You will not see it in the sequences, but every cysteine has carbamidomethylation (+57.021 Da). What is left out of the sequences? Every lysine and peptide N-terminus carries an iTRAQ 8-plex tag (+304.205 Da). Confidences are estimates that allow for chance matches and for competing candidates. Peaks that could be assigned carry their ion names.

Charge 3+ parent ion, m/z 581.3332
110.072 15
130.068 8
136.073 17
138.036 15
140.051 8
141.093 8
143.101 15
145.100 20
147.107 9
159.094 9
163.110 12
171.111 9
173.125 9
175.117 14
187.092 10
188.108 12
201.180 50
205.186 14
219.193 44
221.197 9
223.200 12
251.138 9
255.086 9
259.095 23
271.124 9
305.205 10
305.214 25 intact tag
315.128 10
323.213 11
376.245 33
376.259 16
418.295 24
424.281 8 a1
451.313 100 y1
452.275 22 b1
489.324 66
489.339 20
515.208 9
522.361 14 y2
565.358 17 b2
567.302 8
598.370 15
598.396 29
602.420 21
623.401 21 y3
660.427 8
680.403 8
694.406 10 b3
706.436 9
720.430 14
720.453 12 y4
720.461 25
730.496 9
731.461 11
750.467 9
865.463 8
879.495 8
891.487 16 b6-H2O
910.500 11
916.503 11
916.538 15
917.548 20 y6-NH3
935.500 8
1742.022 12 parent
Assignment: FLEGGTLPTAK (0.99)
Formula: C66[13C]14H132N18[15N]2O22 | Calculated monoisotopic mass: 1741.0235 Da | Error: -26.2 ppm | Backbone bonds with an ion: 7 of 10 | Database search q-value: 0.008 | Measured neutral mass: 1740.978 Da

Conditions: The sample was prepared from Arachis hypogaea. Proteins were proteolysed with trypsin. The instrument was TripleTOF 5600.